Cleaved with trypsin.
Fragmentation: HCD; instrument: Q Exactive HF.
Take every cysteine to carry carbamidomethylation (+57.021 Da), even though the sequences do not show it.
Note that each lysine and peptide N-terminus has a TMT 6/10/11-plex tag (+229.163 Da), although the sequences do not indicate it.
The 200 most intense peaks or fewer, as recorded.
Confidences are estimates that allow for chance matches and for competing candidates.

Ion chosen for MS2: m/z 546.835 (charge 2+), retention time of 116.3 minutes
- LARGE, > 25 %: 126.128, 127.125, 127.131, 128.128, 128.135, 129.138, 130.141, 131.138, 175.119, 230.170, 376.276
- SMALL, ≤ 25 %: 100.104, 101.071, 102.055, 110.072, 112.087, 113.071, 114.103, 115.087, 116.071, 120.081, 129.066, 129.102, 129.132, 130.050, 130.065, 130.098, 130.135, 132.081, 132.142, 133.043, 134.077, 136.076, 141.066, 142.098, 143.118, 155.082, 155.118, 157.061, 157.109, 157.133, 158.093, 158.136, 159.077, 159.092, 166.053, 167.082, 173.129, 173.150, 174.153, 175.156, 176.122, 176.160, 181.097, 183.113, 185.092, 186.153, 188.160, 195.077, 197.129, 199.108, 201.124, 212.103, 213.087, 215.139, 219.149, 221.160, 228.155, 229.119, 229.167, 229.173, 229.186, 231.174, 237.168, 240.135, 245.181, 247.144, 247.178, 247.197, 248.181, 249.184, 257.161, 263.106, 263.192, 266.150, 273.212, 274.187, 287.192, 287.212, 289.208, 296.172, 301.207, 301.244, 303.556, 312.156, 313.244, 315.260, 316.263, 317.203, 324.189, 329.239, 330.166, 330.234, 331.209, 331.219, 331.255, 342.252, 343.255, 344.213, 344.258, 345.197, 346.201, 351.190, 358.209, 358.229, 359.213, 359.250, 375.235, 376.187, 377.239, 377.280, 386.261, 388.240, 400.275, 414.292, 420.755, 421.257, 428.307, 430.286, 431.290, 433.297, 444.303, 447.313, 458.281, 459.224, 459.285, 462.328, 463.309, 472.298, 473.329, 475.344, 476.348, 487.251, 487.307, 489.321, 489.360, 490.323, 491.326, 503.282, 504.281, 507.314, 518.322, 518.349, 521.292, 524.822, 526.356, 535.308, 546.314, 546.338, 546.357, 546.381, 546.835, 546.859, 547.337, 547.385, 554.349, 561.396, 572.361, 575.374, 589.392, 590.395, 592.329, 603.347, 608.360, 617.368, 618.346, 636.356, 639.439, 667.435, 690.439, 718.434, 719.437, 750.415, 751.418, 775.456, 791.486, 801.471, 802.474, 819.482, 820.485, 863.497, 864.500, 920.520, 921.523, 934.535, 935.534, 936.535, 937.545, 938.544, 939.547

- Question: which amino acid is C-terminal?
  That is arginine (R).

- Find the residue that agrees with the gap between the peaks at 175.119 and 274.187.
  The spacing comes out at 99.068. That corresponds to valine (V), residue mass 99.068.

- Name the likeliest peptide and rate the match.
  LFVETVR
Confidence: 99%

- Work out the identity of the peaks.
  * 102.06 = imm E
* 112.09 = imm R-NH3
* 120.08 = imm F
* 126.13 = tag reporter
* 127.13 = tag reporter
* 127.13 = tag reporter
* 128.13 = tag reporter
* 128.14 = tag reporter
* 129.13 = tag reporter
* 129.14 = tag reporter
* 130.14 = tag reporter
* 130.14 = tag reporter
* 131.14 = tag reporter
* 132.14 = tag reporter isotope
* 157.11 = y1-H2O
* 158.09 = y1-NH3
* 175.12 = y1
* 176.12 = y1 isotope
* 230.17 = whole tag
* 231.17 = whole tag isotope
* 257.16 = y2-NH3
* 274.19 = y2
* 312.16 = int VET-H2O
* 315.26 = a1
* 316.26 = a1 isotope
* 330.17 = int VET
* 343.26 = b1
* 344.26 = b1 isotope
* 358.21 = y3-NH3
* 375.24 = y3
* 376.19 = int FVE
* 462.33 = a2
* 487.25 = y4-NH3
* 490.32 = b2
* 491.33 = b2 isotope
* 504.28 = y4
* 546.84 = parent++
* 547.34 = parent++ isotope
* 561.40 = a3
* 589.39 = b3
* 590.40 = b3 isotope
* 603.35 = y5
* 690.44 = a4
* 718.43 = b4
* 719.44 = b4 isotope
* 750.42 = y6
* 751.42 = y6 isotope
* 791.49 = a5
* 801.47 = b5-H2O
* 802.47 = b5-H2O isotope
* 819.48 = b5
* 820.49 = b5 isotope